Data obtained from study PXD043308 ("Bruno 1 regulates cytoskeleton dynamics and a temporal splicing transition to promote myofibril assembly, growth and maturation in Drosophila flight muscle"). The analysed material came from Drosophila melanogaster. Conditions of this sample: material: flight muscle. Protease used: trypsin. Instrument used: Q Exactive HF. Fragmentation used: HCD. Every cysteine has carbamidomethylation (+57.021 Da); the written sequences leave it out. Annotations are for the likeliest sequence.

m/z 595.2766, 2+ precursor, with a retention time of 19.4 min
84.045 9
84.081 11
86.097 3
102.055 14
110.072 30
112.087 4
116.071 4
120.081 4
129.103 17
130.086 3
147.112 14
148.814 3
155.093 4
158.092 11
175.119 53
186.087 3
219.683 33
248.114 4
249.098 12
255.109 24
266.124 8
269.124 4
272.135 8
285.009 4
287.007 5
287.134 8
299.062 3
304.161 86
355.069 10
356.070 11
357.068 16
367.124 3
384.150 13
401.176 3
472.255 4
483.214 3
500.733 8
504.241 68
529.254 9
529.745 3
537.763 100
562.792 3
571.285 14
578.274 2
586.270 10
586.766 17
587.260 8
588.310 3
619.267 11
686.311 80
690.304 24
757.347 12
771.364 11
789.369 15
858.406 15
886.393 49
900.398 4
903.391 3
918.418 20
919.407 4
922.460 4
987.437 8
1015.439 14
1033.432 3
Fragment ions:
| m/z | ion |
|---|---|
| 175.12 | y(1) |
| 304.16 | y(2) |
| 504.24 | y(4) |
| 619.27 | y(5) |
| 690.30 | y(6) |
| 789.37 | y(7) |
| 918.42 | y(8) |
| 537.76 | y(9)++ |
| 272.14 | b(2) |
| 401.18 | b(3) |
| 571.29 | b(5) |
| 686.31 | b(6) |
| 757.35 | b(7) |
| 886.39 | b(8) |
| 1015.44 | b(9) |
| 158.09 | y(1)-NH3 |
| 287.13 | y(2)-NH3 |
| 771.36 | y(7)-H2O |
| 900.40 | y(8)-H2O |
| 529.25 | y(9)-NH3++ |
| 255.11 | b(2)-NH3 |
| 384.15 | b(3)-NH3 |
| 483.21 | b(4)-NH3 |
| 987.44 | a(9) |
| 586.27 | p-H2O++ |
| 586.77 | p-NH3++ |
| 84.05 | immonium E-H2O |
| 102.06 | immonium E |
| 112.09 | immonium R-NH3 |
Possible peptides:
#1 DREVADAEER	99%
Calculated monoisotopic mass: 1188.5371 Da; Mass error: +1.3 ppm; Bond coverage: 9 of 9; From protein: Titin (sls, Q9I7U4); Precursor neutral mass: 1188.539 Da; Stretches of unproven order: none